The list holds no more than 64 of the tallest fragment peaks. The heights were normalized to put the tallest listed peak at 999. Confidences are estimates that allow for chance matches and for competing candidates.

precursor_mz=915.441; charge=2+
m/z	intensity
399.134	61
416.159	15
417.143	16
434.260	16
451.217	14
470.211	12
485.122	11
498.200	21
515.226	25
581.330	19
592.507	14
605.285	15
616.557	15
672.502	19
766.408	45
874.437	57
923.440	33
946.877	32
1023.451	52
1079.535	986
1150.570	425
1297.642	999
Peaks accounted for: y4 at 434.260, y5 +F at 581.330, y7 +NA at 766.408, y10 +PTD at 1079.535, y11 +A at 1150.570, y12 +F at 1297.642, b4-18 at 416.159, b4-17 at 417.143, b5-18 at 515.226
Leading candidate: QGM(+15.99)TVFAPTDNAFSSLK
Confidence: 90%
Share of listed intensity explained: 88%; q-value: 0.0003; Neutral mass: 1828.867 Da; Residues the ladder does not order: Q1-V5, P8-D10, N11-A12, S14-K17

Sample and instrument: Proteolysis was carried out with trypsin. Spectra from Q Exactive.